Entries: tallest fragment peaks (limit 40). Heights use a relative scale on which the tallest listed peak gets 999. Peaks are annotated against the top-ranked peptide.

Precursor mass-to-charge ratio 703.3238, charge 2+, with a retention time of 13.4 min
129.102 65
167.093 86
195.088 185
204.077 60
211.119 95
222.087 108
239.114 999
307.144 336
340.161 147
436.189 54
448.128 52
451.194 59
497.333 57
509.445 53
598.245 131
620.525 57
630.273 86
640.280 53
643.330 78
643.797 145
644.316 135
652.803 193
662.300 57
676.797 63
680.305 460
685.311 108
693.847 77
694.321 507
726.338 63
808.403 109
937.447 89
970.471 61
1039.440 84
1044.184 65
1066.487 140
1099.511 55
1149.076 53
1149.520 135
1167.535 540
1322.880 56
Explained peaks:
239.114 → b2+
1167.535 → y9+
694.321 → precursor-H2O++
680.305 → y5+
307.144 → y2+
652.803 → y10++
340.161 → b3+
643.797 → y10-H2O++
1066.487 → y8+
1149.520 → y9-H2O+
598.245 → b5+
808.403 → y6+
211.119 → a2+
937.447 → y7+
630.273 → b10++
129.102 → y1-H2O+
726.338 → b6+
970.471 → b8+
451.194 → b4-H2O+
662.300 → y5-H2O+
1099.511 → b9+
436.189 → y3+
Candidate peptides:
1) THTEEKPFEC(+57.02)K: 99%
Mods: carbamidomethylation on C10 | Monoisotopic mass: 1404.6344 Da | Precursor mass error: -0.9 ppm | Bonds covered: 9 of 10 | Order taken from the database: P7-F8

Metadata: The sample: run type: standard. Note that fragmentation was by HCD. Material: synthetic peptides.